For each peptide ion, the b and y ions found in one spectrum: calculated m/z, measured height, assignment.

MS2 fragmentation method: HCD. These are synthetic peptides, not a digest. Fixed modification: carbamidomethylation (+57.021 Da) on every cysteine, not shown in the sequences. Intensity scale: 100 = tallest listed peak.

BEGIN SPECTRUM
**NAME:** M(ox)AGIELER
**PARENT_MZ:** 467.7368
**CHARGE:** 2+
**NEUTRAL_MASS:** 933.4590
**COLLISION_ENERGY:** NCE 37
Mass  int  Annotation
175.119  78  y1
219.080  53  b2
276.101  15  b3
304.162  19  y2
389.185  1  b4
417.246  65  y3
546.288  91  y4
659.372  29  y5
716.394  100  y6
787.431  38  y7
END SPECTRUM

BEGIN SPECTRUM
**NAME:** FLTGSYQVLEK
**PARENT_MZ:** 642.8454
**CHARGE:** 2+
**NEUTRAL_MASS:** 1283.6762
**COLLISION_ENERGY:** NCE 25
Mass  int  Annotation
147.113  4  y1
261.160  42  b2
276.155  5  y2
362.207  9  b3
389.239  6  y3
419.229  1  b4
488.308  4  y4
512.769  15  y9++
569.311  4  y10++
616.366  4  y5
779.430  9  y6
866.462  10  y7
896.451  1  b8
923.483  31  y8
1024.531  100  y9
1137.615  4  y10
END SPECTRUM

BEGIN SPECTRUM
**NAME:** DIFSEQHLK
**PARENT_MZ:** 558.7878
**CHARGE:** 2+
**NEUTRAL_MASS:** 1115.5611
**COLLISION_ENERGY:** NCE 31
Mass  int  Annotation
147.113  8  y1
229.118  37  b2
260.197  8  y2
371.198  5  y6++
376.187  6  b3
397.256  13  y3
444.732  47  y7++
501.274  3  y8++
525.314  10  y4
654.357  18  y5
741.389  74  y6
857.379  3  b7
888.457  100  y7
970.463  2  b8
END SPECTRUM

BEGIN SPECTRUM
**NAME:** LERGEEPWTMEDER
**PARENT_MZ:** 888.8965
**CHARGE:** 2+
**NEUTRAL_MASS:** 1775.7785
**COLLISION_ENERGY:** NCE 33
Mass  int  Annotation
175.119  21  y1
243.134  5  b2
304.162  100  y2
399.235  6  b3
419.188  8  y3
548.231  3  y4
549.764  3  b9++
585.299  9  b5
679.272  4  y5
714.342  27  b6
767.833  15  y12++
780.319  3  y6
997.474  5  b8
1063.451  33  y8
1098.521  3  b9
1192.494  7  y9
1229.562  3  b10
1358.604  7  b11
1378.558  9  y11
1473.631  66  b12
1602.674  3  b13
END SPECTRUM